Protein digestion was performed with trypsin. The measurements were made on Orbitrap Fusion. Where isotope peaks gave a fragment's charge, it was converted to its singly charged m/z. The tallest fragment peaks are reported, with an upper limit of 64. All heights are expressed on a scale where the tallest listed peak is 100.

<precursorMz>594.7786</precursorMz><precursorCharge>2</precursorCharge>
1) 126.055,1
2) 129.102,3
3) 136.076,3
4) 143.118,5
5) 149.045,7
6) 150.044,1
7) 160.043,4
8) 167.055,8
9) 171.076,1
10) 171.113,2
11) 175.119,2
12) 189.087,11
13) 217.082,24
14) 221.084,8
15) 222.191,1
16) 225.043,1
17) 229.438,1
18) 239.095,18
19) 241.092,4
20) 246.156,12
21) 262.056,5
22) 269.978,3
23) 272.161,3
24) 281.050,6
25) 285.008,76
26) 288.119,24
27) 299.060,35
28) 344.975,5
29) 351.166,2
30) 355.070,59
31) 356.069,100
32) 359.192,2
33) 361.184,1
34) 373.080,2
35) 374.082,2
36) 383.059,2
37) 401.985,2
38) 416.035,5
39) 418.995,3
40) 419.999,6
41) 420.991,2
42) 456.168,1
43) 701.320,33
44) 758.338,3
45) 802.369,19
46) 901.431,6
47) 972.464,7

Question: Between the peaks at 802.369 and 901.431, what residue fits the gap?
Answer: The two peaks differ by 99.062; this matches valine (V), residue mass 99.068.

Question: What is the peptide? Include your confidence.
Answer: SEAVTPQDDAR (firm, 99%)

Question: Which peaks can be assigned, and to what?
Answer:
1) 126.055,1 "unassigned"
2) 129.102,3 "unassigned"
3) 136.076,3 "unassigned"
4) 143.118,5 "unassigned"
5) 149.045,7 "unassigned"
6) 150.044,1 "unassigned"
7) 160.043,4 "unassigned"
8) 167.055,8 "unassigned"
9) 171.076,1 "unassigned"
10) 171.113,2 "unassigned"
11) 175.119,2 "y1"
12) 189.087,11 "a2"
13) 217.082,24 "b2"
14) 221.084,8 "unassigned"
15) 222.191,1 "unassigned"
16) 225.043,1 "unassigned"
17) 229.438,1 "unassigned"
18) 239.095,18 "unassigned"
19) 241.092,4 "unassigned"
20) 246.156,12 "y2"
21) 262.056,5 "unassigned"
22) 269.978,3 "unassigned"
23) 272.161,3 "AVT internal"
24) 281.050,6 "unassigned"
25) 285.008,76 "unassigned"
26) 288.119,24 "b3"
27) 299.060,35 "unassigned"
28) 344.975,5 "unassigned"
29) 351.166,2 "y6++"
30) 355.070,59 "unassigned"
31) 356.069,100 "unassigned"
32) 359.192,2 "unassigned"
33) 361.184,1 "y3"
34) 373.080,2 "unassigned"
35) 374.082,2 "unassigned"
36) 383.059,2 "unassigned"
37) 401.985,2 "unassigned"
38) 416.035,5 "unassigned"
39) 418.995,3 "unassigned"
40) 419.999,6 "unassigned"
41) 420.991,2 "unassigned"
42) 456.168,1 "unassigned"
43) 701.320,33 "y6"
44) 758.338,3 "unassigned"
45) 802.369,19 "y7"
46) 901.431,6 "y8"
47) 972.464,7 "y9"

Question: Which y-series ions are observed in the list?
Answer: y1, y2, y3, y6, y7, y8 and y9.

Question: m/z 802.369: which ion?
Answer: Peak at m/z 802.369, assigned y7: the last 7 residues (TPQDDAR), charge 1+.